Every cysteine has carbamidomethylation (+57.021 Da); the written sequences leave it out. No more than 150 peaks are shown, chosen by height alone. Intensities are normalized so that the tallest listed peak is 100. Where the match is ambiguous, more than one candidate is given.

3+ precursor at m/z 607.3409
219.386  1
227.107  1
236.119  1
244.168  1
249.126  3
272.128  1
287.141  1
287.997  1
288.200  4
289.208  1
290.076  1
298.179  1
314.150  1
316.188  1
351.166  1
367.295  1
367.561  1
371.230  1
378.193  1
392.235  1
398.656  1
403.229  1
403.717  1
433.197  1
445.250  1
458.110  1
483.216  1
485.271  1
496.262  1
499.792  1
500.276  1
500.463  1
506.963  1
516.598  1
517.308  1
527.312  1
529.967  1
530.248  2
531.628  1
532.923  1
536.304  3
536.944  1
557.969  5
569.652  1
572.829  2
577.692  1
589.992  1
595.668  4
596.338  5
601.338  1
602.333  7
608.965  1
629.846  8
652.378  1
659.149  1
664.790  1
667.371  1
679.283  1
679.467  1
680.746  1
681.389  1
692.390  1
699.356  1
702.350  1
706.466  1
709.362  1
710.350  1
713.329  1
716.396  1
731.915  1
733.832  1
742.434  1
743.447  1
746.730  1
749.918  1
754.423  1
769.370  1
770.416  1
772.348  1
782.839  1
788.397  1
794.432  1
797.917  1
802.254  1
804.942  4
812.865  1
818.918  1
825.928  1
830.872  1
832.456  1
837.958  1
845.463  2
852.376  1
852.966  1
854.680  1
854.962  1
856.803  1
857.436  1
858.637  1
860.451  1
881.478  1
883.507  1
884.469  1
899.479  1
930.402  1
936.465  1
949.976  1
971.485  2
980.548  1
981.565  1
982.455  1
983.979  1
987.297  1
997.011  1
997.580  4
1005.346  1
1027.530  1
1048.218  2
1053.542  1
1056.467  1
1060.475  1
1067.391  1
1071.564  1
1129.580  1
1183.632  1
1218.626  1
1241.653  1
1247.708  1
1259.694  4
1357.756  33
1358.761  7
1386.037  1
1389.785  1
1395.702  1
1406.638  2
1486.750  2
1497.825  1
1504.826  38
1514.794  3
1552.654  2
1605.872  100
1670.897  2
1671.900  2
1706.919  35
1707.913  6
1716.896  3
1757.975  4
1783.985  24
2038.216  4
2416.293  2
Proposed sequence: LTTFVNFPLRDLDLR (confident, 99%)
Modifications: none | Elemental formula: C84H134N22O23 | Calculated monoisotopic mass: 1818.9992 Da | Error: +0.9 ppm | Share of listed intensity explained: 60% | Bond coverage: 9 of 14 | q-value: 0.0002 | Protein match: Ubiquitin carboxyl-terminal hydrolase 2 (Usp2, O88623) | Residues: 529-543 | Protein's organism: Mus musculus | Neutral mass: 1819.001 Da
Peaks accounted for:
1605.87	y_13
1504.83	y_12
1706.92	y_14
1357.76	y_11
629.85	y_10++
1358.76	y_11 13C
1707.91	y_14 13C
288.20	y_2
997.58	y_8
1514.79	b_13-H2O
572.83	y_9++
601.34	precursor-H2O+++
794.43	y_13-H2O++
298.18	b_3-H2O
883.51	y_7-NH3
770.42	y_6-NH3
980.55	y_8-NH3
403.23	y_3
1241.65	y_10-NH3
316.19	b_3
445.25	b_4-H2O

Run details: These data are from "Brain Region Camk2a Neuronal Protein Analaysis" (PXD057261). Derived from Mus musculus. Sample details: extract: BONCAT-labelled protein enrichment (DBCO beads). Digestion of the proteins employed trypsin. Acquired on timsTOF Pro.